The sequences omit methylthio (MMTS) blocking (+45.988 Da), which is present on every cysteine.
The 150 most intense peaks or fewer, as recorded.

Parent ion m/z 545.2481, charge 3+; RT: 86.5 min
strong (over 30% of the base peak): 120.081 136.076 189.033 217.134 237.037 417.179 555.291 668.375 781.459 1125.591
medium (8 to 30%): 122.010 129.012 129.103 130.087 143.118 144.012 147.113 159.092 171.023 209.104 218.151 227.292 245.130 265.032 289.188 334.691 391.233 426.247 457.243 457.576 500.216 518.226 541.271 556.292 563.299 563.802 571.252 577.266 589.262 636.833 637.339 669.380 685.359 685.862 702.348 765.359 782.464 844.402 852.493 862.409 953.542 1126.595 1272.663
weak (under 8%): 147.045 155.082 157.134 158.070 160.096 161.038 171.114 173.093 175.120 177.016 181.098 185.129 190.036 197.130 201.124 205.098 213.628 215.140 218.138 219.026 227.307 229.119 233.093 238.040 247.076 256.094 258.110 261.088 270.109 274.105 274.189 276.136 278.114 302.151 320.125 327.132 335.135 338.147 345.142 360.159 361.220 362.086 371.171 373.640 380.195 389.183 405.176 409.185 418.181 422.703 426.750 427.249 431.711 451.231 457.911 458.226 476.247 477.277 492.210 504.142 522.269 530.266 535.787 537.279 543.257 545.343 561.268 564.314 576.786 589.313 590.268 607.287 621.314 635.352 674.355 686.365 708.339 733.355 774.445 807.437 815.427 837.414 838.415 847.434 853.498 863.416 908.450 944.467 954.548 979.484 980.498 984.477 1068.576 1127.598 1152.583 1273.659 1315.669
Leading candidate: DCPFGDTALLEHAAK 99%
Mods: only the fixed ones | Chemical formula: C70H108N18O23S2 | Calculated monoisotopic mass: 1632.7276 Da | Precursor error: -3.1 ppm | Explained intensity: 63% | Bond coverage: 13 of 14 | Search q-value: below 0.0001 | Precursor neutral mass: 1632.722 Da | Stretches of unproven order: D1-C2
Peak labels:
* 237.04 = a2
* 217.13 = int PF-CO
* 668.38 = y6
* 781.46 = y7
* 555.29 = y5
* 1125.59 = y11
* 120.08 = Imm-F
* 417.18 = int PFGD
* 426.25 = y4
* 589.26 = int PFGDTA
* 636.83 = y12++
* 147.11 = y1
* 129.10 = y1-H2O
* 245.13 = int PF
* 852.49 = y8
* 1126.60 = y11 isotope
* 685.36 = y13++
* 1272.66 = y12
* 563.30 = y11++
* 457.24 = y13+++
* 685.86 = y13++ isotope
* 289.19 = y3
* 265.03 = b2
* 953.54 = y9
* 669.38 = y6 isotope
* 130.09 = y1-NH3
* 457.58 = y13+++ isotope
* 637.34 = y12++ isotope
* 518.23 = int PFGDT
* 334.69 = y6++
* 218.15 = y2
* 556.29 = y5 isotope
* 563.80 = y11++ isotope
* 782.46 = y7 isotope
* 391.23 = y7++
* 209.10 = int HA
* 853.50 = y8 isotope
* 954.55 = y9 isotope
* 1068.58 = y10
* 302.15 = int PFG
* 173.09 = int TA
* 320.13 = int FGD
* 345.14 = int GDTA
* 274.11 = int GDT
* 201.12 = y2-NH3
* 238.04 = a2 isotope
* 380.20 = int LEH
* 457.91 = y13+++ 2nd isotope
* 590.27 = int PFGDTA isotope
* 1273.66 = y12 isotope
* 256.09 = int GDT-H2O
* 451.23 = int LEHA
* 686.37 = y13++ 2nd isotope
* 213.63 = y4++
* 409.19 = int EHAA
* 418.18 = int PFGD isotope
* 338.15 = int EHA
* 218.14 = int PF-CO isotope
* 537.28 = y5-H2O
* 427.25 = y4 isotope
* 1127.60 = y11 2nd isotope
* 155.08 = int TA-H2O
* 157.13 = int AL-CO
* 205.10 = int FG
* 185.13 = int AL
* 362.09 = b3
* 477.28 = y9++

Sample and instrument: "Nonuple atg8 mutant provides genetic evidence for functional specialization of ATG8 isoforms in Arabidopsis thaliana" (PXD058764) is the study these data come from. The sample is from Arabidopsis thaliana. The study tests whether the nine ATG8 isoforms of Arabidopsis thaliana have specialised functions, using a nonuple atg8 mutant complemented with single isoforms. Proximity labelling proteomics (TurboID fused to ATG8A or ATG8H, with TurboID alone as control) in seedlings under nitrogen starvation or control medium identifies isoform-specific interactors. Sample conditions: strain: Col-0; material: seedlings, 7-day-old; extract: streptavidin pull-down of biotinylated proteins, on-bead trypsin digest. The protease used was trypsin. Mass spectrometer Orbitrap Exploris 480, fragmentation HCD.